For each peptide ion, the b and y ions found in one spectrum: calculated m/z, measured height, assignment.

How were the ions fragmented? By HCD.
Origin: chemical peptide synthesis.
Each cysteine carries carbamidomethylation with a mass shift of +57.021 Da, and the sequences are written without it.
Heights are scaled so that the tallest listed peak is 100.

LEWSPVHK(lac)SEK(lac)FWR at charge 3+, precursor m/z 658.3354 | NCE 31
[175.1190,47] [y1]
[243.1339,75] [b2]
[354.6950,4] [y4++]
[361.1983,16] [y2]
[429.2133,1] [b3]
[508.2667,15] [y3]
[516.2453,4] [b4]
[525.2744,1] [b8++]
[568.7904,4] [b9++]
[631.3198,58] [y8++]
[680.8541,8] [y9++]
[708.3828,18] [y4]
[729.3804,100] [y10++]
[772.8964,48] [y11++]
[837.4254,8] [y5]
[849.4254,4] [b7]
[865.9361,62] [y12++]
[924.4574,29] [y6]
[930.4574,13] [y13++]
[1124.5735,28] [y7]
[1261.6324,24] [y8]
[1360.7008,1] [y9]
[1457.7535,6] [y10]
[1465.7322,1] [b11]

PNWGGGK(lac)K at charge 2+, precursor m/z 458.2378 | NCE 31
[147.1128,18] [y1]
[212.1030,100] [b2]
[259.6503,1] [y5++]
[347.2289,7] [y2]
[352.6899,2] [y6++]
[398.1823,11] [b3]
[404.2504,10] [y3]
[409.7114,1] [y7++]
[455.2037,3] [b4]
[461.2718,25] [y4]
[512.2252,1] [b5]
[518.2933,85] [y5]
[569.2466,2] [b6]
[704.3726,88] [y6]
[818.4155,73] [y7]

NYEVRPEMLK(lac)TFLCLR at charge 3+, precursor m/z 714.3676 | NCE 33
[175.1190,100] [y1]
[278.1135,75] [b2]
[288.2030,20] [y2]
[407.1561,27] [b3]
[662.3256,11] [b5]
[759.3784,67] [b6]
[888.4210,21] [b7]
[1132.5455,34] [b9]
[1332.6616,15] [b10]